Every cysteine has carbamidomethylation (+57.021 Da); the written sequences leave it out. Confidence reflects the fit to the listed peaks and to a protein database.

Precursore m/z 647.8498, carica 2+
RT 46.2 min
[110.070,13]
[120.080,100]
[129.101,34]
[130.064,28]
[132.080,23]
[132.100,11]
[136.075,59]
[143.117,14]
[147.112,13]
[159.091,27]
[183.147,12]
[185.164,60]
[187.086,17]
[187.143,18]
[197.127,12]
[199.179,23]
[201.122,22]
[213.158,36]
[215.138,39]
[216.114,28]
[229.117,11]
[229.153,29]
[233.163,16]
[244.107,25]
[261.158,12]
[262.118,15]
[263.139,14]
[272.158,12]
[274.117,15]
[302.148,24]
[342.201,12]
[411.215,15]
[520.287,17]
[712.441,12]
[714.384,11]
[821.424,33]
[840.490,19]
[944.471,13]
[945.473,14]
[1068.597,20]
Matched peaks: nothing assigned
ID: no reliable match
Observed mass: 1293.685 Da

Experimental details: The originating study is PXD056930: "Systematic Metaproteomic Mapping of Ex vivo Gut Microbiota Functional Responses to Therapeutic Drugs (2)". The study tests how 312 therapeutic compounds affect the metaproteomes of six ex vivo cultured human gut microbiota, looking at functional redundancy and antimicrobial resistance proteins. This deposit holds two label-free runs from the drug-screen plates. Sample details: organism: human gut metagenome; material: feces (ex vivo cultured gut microbiota). The proteins underwent trypsin digestion. MS instrument: Orbitrap Exploris 480 | fragmentation: HCD.